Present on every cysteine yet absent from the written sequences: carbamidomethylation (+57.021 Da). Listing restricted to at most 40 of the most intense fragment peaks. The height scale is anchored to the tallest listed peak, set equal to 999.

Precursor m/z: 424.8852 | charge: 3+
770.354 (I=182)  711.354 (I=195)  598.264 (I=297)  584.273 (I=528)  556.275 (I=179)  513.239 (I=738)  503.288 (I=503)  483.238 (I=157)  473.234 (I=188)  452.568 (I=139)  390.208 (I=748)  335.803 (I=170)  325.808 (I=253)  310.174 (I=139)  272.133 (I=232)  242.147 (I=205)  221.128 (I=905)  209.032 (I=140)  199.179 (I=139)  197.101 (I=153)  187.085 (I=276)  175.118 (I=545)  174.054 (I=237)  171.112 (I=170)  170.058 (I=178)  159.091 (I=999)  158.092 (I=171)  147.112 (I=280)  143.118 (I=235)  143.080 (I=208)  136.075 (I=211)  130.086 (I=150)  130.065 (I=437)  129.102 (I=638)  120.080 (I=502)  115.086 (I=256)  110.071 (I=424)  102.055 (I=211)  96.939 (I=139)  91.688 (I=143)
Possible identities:
  GRPSDAWLTNR (99%)
Formula: C54H85N19O17 | Monoisotopic mass: 1271.6371 Da | Intensity explained: 38% | Precursor neutral mass: 1271.634 Da | Residues whose order the peaks leave open: G1-D5, T9-N10
What each peak is: 159.091 imm. W | 390.208 y(3) | 513.239 b(5) | 175.118 y(1) | 584.273 b(6) | 503.288 y(4) | 272.133 y(2)-17 | 770.354 b(7) | 158.092 y(1)-17 | 197.101 b(2)-17

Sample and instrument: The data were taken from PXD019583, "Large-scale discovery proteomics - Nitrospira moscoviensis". Sampled organism(s): Nitrospira moscoviensis. The sample: run type: fraction series; strain: M-1; genome: NZ_CP011801.1; material: cells; medium: NOB mineral salts medium with nitrite; setting: membrane bioreactor, steady state; extract: soluble protein fraction, high pH reversed-phase fractionated; fraction: high pH fraction 5. Enzyme: trypsin. Note that the instrument was Q Exactive.